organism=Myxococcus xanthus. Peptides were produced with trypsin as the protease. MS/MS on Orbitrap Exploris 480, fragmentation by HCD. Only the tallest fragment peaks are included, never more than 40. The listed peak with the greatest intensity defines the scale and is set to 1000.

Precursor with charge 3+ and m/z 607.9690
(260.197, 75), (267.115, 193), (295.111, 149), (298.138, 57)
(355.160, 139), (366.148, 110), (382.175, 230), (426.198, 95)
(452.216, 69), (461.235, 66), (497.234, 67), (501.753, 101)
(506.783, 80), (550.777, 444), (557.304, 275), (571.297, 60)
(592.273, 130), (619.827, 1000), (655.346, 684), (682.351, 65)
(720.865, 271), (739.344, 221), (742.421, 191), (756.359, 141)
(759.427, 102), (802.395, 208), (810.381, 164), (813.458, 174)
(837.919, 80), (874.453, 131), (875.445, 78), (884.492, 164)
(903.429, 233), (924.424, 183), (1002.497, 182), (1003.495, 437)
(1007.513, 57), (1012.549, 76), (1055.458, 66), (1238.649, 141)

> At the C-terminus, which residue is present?
Arginine (R).

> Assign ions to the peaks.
{"557.304": "y5", "742.421": "y7 +GK", "813.458": "y8 +A", "884.492": "y9 +A", "1012.549": "y10 +Q", "506.783": "y10^2", "571.297": "y11^2 +E", "1238.649": "y12 +P", "619.827": "y12^2", "655.346": "y13^2 +A", "720.865": "y14^2 +M", "802.395": "y15^2 +Y", "837.919": "y16^2 +A", "382.175": "b3 +FAY", "267.115": "YM-CO internal", "295.111": "YM internal", "298.138": "APE internal", "355.160": "PEQ internal", "366.148": "AYM internal", "426.198": "APEQ internal", "497.234": "PEQAA internal"}

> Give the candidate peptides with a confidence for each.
{"FAYMAPEQAAGKPLDGR": "99%"}
Probable second peptide in the scan: SAMNAFMDAQK [z=2] - y4 461.235, y5 592.273, y6 739.344, y7 810.381, y8 924.424, y9 1055.458